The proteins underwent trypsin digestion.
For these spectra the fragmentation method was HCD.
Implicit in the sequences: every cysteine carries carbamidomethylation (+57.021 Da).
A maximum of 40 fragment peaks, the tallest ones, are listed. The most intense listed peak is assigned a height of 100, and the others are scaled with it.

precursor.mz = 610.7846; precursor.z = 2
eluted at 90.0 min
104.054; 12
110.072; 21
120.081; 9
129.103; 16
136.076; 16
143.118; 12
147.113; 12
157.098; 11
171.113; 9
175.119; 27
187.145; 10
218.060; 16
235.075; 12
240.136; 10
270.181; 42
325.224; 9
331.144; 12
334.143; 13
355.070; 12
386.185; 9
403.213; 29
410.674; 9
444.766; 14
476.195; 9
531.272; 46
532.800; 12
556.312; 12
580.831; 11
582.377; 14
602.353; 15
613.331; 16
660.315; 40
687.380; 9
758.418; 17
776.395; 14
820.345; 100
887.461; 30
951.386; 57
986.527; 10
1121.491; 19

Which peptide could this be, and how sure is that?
{"VGLMCEGAPMR": "99%"}

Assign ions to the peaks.
y7 at 820.345; y8 at 951.386; y5 at 531.272; b3 at 270.181; y6 at 660.315; y3 at 403.213; y1 at 175.119; y10 at 1121.491; a2 at 129.103; GL-CO internal at 143.118; imm(M) at 104.054; b2 at 157.098; y7^2+ at 410.674; y8^2+ at 476.195; y3-NH3 at 386.185; GL internal at 171.113
Another precursor seems to contribute: GCLLYGPPGTGK, 2+, precursor 610.31. Ions: y1 at 147.113; b2 at 218.060; b3 at 331.144; y6 at 556.312; y7 at 613.331; y8 at 776.395